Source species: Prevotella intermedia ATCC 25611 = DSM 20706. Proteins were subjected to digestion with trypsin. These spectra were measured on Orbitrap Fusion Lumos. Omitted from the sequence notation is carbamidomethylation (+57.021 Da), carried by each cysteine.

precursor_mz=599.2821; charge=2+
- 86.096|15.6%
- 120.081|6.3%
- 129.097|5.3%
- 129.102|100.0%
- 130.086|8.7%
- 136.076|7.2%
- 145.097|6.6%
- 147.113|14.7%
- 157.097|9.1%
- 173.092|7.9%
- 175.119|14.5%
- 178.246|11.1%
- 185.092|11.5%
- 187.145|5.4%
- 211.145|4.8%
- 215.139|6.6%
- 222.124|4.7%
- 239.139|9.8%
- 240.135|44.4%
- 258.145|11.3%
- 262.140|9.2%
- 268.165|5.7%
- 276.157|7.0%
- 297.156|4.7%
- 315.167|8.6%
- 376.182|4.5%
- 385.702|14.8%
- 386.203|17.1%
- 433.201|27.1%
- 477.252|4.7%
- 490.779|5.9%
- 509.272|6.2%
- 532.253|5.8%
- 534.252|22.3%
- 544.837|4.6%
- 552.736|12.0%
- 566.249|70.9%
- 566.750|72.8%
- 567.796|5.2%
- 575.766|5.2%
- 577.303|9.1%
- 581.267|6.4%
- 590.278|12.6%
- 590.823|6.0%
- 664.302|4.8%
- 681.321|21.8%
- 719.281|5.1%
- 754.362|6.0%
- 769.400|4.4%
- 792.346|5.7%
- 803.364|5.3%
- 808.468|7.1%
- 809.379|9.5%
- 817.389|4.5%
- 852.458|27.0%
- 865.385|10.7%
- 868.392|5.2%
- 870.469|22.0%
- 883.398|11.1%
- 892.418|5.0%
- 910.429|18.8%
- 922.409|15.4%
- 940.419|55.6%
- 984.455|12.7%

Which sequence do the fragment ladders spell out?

The precursor's neutral mass is 1196.550 Da, given m/z 599.2821 and charge 2+.

y series (read from the C-terminus; start 19.018, water plus a proton):
y1 147.113: +128.095 = K
y2 262.140: +115.027 = D
y3 376.182: +114.042 = N
y4 433.201: +57.019 = G
y5 534.252: +101.051 = T
y6 681.321: +147.069 = F
y? 883.398: +202.077 = a mass that would fit A + M, or D + S, or T + T
y? 940.419: +57.021 = G
Gap from the last y ion to MH+: 257.14 = a mass that would fit E + K, or R + T

Stepping through the b ions from the N-terminus, beginning from a proton (1.007):
b2 258.145: +257.138 = a mass that would fit E + K, or R + T
b3 315.167: +57.022 = G
b5 664.302: +349.135 = a mass that would fit W + Y

Partial sequence: [gap 257.138]G[gap 202.077]FTGNDK.

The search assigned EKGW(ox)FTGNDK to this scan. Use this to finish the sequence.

EK weighs 257.138, for the gap of 257.138.
W(ox) weighs 202.074, for the gap of 202.077.
Whole peptide: calculated 1196.546 Da, measured 1196.550.

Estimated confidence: high, 90%
Peak labels: 147.11 (y1) | 262.14 (y2) | 376.18 (y3) | 433.20 (y4) | 534.25 (y5) | 681.32 (y6) | 883.40 (y7) | 940.42 (y8) | 258.15 (b2) | 315.17 (b3) | 664.30 (b5) | 129.10 (y1-H2O) | 130.09 (y1-NH3) | 865.39 (y7-H2O) | 922.41 (y8-H2O) | 240.14 (b2-H2O) | 297.16 (b3-H2O) | 590.28 (precursor-H2O++) | 120.08 (Imm-F)